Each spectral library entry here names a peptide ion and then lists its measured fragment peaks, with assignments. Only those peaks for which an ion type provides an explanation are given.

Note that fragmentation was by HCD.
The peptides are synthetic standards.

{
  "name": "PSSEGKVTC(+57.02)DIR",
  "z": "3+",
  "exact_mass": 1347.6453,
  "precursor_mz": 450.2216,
  "mz_array": [147.08, 157.06, 157.10, 173.13, 175.07, 175.12, 185.09, 186.12, 201.12, 217.08, 271.18, 288.20, 403.23, 446.23, 474.75, 530.27, 539.27, 563.26, 582.78, 586.28, 617.30, 626.30, 664.31, 763.38, 891.47, 948.49],
  "intensity_array": [40, 38, 191, 63, 53, 230, 105, 239, 37, 38, 40, 999, 69, 43, 113, 65, 72, 183, 136, 75, 53, 309, 644, 509, 42, 156],
  "assignment": ["internal SS-CO", "internal SS-H2O", "a2", "internal VT-CO", "internal SS", "y1", "b2", "internal GK", "internal VT", "internal SE", "y2-NH3", "y2", "y3", "y7^2", "y8^2", "y9-H2O^2", "y9^2", "y4", "y10^2", "b6", "y11-H2O^2", "y11^2", "y5", "y6", "y7", "y8"]
}
Reliability: high, 99%

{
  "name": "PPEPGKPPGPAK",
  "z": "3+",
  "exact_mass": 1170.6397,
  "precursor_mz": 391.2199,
  "mz_array": [127.09, 129.10, 130.09, 147.11, 155.08, 167.12, 169.10, 186.12, 195.11, 199.11, 209.09, 218.15, 226.12, 227.10, 235.14, 252.13, 283.18, 283.67, 296.16, 297.19, 303.67, 315.20, 323.17, 324.15, 352.19, 358.87, 372.22, 380.23, 381.17, 420.22, 424.75, 429.23, 450.23, 469.28, 478.23, 480.27, 509.27, 513.27, 534.30, 566.33, 588.31, 606.32, 751.45, 848.50],
  "intensity_array": [40, 999, 185, 181, 127, 49, 34, 260, 145, 482, 59, 44, 33, 499, 85, 104, 543, 672, 64, 43, 84, 238, 193, 468, 226, 45, 311, 106, 84, 158, 536, 160, 108, 998, 302, 77, 43, 38, 29, 990, 30, 418, 86, 280],
  "assignment": ["internal PG-CO", "y1-H2O", "y1-NH3", "y1", "internal PG", "a2", "internal PA", "internal GK", "b2", "internal PE-CO", "internal PE-H2O", "y2", "internal GPA", "internal PE", "y5^2", "internal PPG", "internal PGK", "y6^2", "a3", "y3-H2O", "b6^2", "y3", "internal PGPA", "b3", "b7^2", "y11^3", "y4", "internal PGKP", "internal PEPG", "b9-H2O^2", "y9^2", "b9^2", "a5", "y5", "b5", "y10-H2O^2", "internal PEPGK", "b11^2", "internal PGKPPG", "y6", "b6-H2O", "b6", "y8", "y9"]
}
Reliability: high, 99%

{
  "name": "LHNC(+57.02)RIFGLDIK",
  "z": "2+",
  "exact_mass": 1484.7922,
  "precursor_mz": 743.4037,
  "mz_array": [110.07, 120.08, 129.10, 130.09, 147.11, 223.15, 242.19, 251.15, 260.20, 365.19, 375.23, 433.21, 471.24, 499.75, 545.33, 556.30, 605.30, 613.81, 618.33, 670.35, 670.85, 678.35, 681.32, 686.86, 692.39, 734.39, 734.89, 766.41, 794.41, 913.48, 941.48, 998.50, 1083.59, 1111.58, 1121.60, 1209.58, 1218.64, 1226.61, 1235.65, 1339.69],
  "intensity_array": [71, 42, 259, 177, 400, 127, 72, 435, 646, 55, 96, 54, 56, 58, 83, 68, 36, 835, 52, 77, 93, 59, 80, 226, 61, 76, 145, 32, 42, 53, 95, 52, 95, 81, 63, 68, 66, 999, 265, 78],
  "assignment": ["imm H", "imm F", "y1-H2O", "y1-NH3", "y1", "a2", "y2-H2O", "b2", "y2", "b3", "y3", "internal FGLD", "b7^2", "b8^2", "y5", "b9^2", "b10-NH3^2", "b10^2", "y10^2", "b11^2", "b11^2 iso1", "y11-NH3^2", "b5", "y11^2", "y6", "parent-H2O^2", "parent-NH3^2", "a6", "b6", "a7", "b7", "b8", "a9", "b9", "y9", "b10-NH3", "y10-NH3", "b10", "y10", "b11"]
}
Reliability: high, 99%

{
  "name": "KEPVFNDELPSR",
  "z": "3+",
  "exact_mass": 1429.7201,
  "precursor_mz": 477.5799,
  "mz_array": [120.08, 169.13, 175.12, 180.11, 197.13, 217.08, 230.08, 236.65, 240.13, 245.08, 258.14, 262.12, 262.15, 341.19, 342.18, 344.20, 349.68, 355.20, 359.12, 359.20, 377.14, 407.19, 415.70, 436.26, 437.24, 454.27, 471.72, 472.29, 480.22, 506.19, 573.26, 583.32, 587.30, 601.33, 698.35, 702.31, 715.38, 716.36, 812.39, 813.38, 830.40, 931.45, 941.43, 942.42, 959.45, 1072.53],
  "intensity_array": [136, 22, 67, 166, 32, 11, 39, 24, 85, 46, 60, 35, 41, 33, 37, 29, 10, 12, 28, 999, 27, 15, 36, 13, 13, 251, 12, 334, 17, 13, 53, 36, 13, 290, 43, 28, 42, 153, 12, 29, 179, 10, 20, 130, 258, 17],
  "assignment": ["imm F", "internal PV-CO", "y1", "y3^2", "internal PV", "internal DE-CO", "internal ND", "y4^2", "b2-H2O", "internal DE", "b2", "internal FN", "y2", "y3-H2O", "y3-NH3", "internal PVF", "b6-NH3^2", "b3", "internal NDE", "y3", "internal FND", "b7-NH3^2", "b7^2", "b4-H2O", "b4-NH3", "b4", "b8-NH3^2", "y4", "b8^2", "internal FNDE", "internal PVFND", "b5-H2O", "y10^2", "b5", "b6-NH3", "internal PVFNDE", "b6", "y6", "b7-H2O", "b7-NH3", "b7", "a8", "b8-H2O", "b8-NH3", "b8", "b9"]
}
Reliability: high, 99%

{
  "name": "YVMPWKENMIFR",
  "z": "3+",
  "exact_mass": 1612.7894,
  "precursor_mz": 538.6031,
  "mz_array": [104.05, 120.08, 136.08, 159.09, 175.12, 201.10, 229.10, 235.14, 256.14, 263.14, 284.14, 315.18, 322.19, 407.55, 412.23, 435.27, 451.22, 469.25, 532.93, 543.27, 553.77, 562.29, 566.32, 602.30, 610.81, 655.32, 667.33, 676.33, 680.35, 809.40, 920.47, 937.49, 1106.54, 1123.57, 1220.63],
  "intensity_array": [28, 89, 695, 107, 111, 53, 25, 999, 191, 513, 208, 39, 80, 115, 42, 97, 21, 103, 28, 24, 43, 255, 48, 76, 990, 22, 82, 452, 180, 410, 26, 505, 20, 186, 80],
  "assignment": ["imm M", "imm F", "imm Y", "imm W", "y1", "internal MP-CO", "internal MP", "a2", "internal PW-CO", "b2", "internal PW", "internal WK", "y2", "y9^3", "internal PWK", "y3", "y10^3", "y7^2", "parent-NH3^3", "internal MPWK", "y8-NH3^2", "y8^2", "y4", "y9-NH3^2", "y9^2", "internal PWKEN", "y10-H2O^2", "y10^2", "y5", "y6", "y7-NH3", "y7", "y8-NH3", "y8", "y9"]
}
Reliability: high, 99%